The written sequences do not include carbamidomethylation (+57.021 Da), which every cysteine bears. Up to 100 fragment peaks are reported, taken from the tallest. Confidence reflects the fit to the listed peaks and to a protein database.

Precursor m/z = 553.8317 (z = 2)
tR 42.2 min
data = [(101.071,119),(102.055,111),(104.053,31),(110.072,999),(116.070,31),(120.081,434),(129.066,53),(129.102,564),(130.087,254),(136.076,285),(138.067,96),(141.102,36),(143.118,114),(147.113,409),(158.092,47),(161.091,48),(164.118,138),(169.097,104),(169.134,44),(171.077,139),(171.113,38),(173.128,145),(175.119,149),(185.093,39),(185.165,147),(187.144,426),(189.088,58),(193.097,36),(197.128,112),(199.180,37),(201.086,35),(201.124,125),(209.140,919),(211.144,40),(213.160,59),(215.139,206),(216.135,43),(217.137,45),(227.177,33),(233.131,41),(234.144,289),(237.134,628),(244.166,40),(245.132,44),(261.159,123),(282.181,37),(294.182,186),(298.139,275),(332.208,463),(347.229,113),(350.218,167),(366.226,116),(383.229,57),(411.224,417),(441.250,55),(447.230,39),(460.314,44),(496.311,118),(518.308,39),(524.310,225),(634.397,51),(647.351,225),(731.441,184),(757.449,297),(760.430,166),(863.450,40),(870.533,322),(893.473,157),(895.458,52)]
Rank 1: HVLPAELLSK
Confidence: 99%
Mods: none | Theoretical neutral mass: 1105.6495 Da | Precursor error: -0.6 ppm | Share of listed intensity explained: 66% | Cleavages seen: 7 of 9 | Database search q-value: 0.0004 | Precursor neutral mass: 1105.649 Da | Order taken from the database: H1-V2, P4-A5
What each peak is: 102.055: imm(E), 110.072: imm(H), 129.102: y1-H2O, 130.087: y1-NH3, 141.102: internal-PA-CO, 147.113: y1, 169.097: internal-PA, 173.128: internal-LS-CO, 185.165: internal-VL-CO, 199.180: internal-LL-CO, 201.086: internal-AE, 201.124: internal-LS, 209.140: a2, 211.144: internal-LP, 213.160: internal-VL, 216.135: y2-H2O, 227.177: internal-LL, 234.144: y2, 237.134: b2, 282.181: internal-LPA, 298.139: internal-PAE, 332.208: b3-H2O, 347.229: y3, 350.218: b3, 411.224: internal-LPAE, 460.314: y4, 518.308: b5, 524.310: internal-PAELL, 647.351: b6, 757.449: y7, 760.430: b7, 870.533: y8

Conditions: For digestion, trypsin was used. Spectra were acquired by HCD fragmentation; the instrument was Q Exactive HF.